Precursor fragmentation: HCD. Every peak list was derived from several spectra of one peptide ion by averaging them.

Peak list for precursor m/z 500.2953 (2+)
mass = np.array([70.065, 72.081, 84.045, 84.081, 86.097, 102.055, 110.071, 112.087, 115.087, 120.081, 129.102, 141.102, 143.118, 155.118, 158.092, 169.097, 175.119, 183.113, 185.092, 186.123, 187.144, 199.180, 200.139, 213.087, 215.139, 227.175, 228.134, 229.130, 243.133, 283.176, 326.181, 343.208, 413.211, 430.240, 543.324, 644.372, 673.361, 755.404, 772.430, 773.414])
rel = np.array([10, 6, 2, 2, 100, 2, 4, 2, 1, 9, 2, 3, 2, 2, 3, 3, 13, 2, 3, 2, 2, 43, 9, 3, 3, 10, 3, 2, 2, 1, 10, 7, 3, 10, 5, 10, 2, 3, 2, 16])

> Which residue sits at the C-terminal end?
Arginine, R.

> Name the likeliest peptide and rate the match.
LIETLSPAR
ID confidence: almost certain, 99%

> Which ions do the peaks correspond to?
Imm-P: 70.07
Imm-E-H2O: 84.05
Imm-L/I: 86.10
Imm-E: 102.06
Imm-R-NH3: 112.09
int. PA-CO: 141.10
y1-NH3: 158.09
int. PA: 169.10
y1: 175.12
int. SP: 185.09
int. TL-CO: 187.14
a2: 199.18
int. TL: 215.14
b2: 227.18
y2-NH3: 229.13
int. IE: 243.13
y3-NH3: 326.18
y3: 343.21
y4-NH3: 413.21
y4: 430.24
y5: 543.32
y6: 644.37
y7-H2O: 755.40
y7: 773.41